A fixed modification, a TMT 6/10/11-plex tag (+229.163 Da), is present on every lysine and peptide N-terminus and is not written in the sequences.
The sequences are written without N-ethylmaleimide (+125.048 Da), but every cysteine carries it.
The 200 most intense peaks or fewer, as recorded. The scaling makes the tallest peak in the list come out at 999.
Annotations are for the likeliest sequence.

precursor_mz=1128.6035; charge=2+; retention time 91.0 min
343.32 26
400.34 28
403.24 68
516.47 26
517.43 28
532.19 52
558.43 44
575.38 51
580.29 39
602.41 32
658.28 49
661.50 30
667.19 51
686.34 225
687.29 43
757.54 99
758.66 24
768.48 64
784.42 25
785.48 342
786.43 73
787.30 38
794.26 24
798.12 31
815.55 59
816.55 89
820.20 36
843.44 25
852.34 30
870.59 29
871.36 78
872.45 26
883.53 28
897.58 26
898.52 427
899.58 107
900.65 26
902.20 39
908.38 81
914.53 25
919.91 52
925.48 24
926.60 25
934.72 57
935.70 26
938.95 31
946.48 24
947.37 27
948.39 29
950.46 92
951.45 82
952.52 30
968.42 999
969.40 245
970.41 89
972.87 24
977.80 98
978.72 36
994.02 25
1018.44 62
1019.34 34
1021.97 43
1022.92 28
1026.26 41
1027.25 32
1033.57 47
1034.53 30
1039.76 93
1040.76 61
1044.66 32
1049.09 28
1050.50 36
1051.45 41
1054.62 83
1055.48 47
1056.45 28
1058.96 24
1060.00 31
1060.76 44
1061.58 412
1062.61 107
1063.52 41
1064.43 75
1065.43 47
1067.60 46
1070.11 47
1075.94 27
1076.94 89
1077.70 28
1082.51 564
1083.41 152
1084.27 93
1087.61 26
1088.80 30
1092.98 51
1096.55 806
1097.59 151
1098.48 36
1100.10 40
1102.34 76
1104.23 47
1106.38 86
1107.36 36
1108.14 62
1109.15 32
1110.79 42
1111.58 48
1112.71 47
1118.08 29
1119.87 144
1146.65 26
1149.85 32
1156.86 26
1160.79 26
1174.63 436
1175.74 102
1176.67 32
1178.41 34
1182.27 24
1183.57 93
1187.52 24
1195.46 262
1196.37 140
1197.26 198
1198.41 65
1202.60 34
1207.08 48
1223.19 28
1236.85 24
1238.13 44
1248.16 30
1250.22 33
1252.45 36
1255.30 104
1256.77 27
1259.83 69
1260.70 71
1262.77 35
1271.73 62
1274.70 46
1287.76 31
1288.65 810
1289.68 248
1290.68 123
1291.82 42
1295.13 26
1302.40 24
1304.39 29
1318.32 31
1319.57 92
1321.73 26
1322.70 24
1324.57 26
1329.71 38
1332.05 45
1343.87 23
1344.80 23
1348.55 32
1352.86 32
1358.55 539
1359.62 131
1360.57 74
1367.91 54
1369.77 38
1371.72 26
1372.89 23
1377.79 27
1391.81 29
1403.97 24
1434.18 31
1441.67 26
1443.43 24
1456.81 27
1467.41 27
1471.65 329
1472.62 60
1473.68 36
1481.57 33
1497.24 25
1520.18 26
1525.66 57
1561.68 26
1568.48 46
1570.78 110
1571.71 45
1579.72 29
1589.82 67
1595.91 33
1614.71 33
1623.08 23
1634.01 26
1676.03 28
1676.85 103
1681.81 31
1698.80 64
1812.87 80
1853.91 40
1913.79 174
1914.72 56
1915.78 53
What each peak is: y7 at 968.42 | b9 at 1288.65 | y8 at 1082.51 | y10 at 1358.55 | b8 at 1174.63 | b6 at 898.52 | b7 at 1061.58 | b5 at 785.48 | y11 at 1471.65 | y9 at 1195.46 | b9 13C at 1289.68 | y7 13C at 969.40 | b4 at 686.34 | y15 at 1913.79 | y8 13C at 1083.41 | parent-H2O++ at 1119.87 | y9 13C at 1196.37 | y10 13C at 1359.62 | y12 at 1570.78 | b7 13C at 1062.61 | b6 13C at 899.58 | b8 13C at 1175.74 | a5 at 757.54 | y7-H2O at 950.46 | y14 at 1812.87 | y6 at 871.36 | y8-H2O at 1064.43 | b5 13C at 786.43 | b5-NH3 at 768.48 | y13 at 1698.80 | y11 13C at 1472.62 | y15 13C at 1914.72 | y3 at 532.19 | a7 at 1033.57 | y12 13C at 1571.71 | b4 13C at 687.29 | b14 at 1853.91 | b12 at 1595.91 | y13-NH3 at 1681.81 | a6 at 870.59 | y6 13C at 872.45
Proposed peptide: ITNQVIYLNPPIEECR
ID confidence: confident
Not ruled out: none
Elemental formula: C98[13C]4H163N24[15N]O30S
Error: +4.5 ppm
Protein match: Cytoplasmic dynein 1 heavy chain 1 (Dync1h1, Q9JHU4)
Position in protein: 962-977
Protein's organism: Mus musculus
Precursor neutral mass: 2255.192 Da

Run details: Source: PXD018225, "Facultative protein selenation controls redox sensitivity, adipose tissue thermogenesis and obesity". The sample analysed here came from Mus musculus. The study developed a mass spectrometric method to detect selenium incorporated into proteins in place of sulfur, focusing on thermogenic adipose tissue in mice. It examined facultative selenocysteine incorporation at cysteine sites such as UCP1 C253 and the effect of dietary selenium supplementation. Protease: trypsin. Precursors were fragmented using CID; instrument: LTQ Orbitrap Velos. Low-resolution MS/MS; allow 0.5 m/z on fragment masses.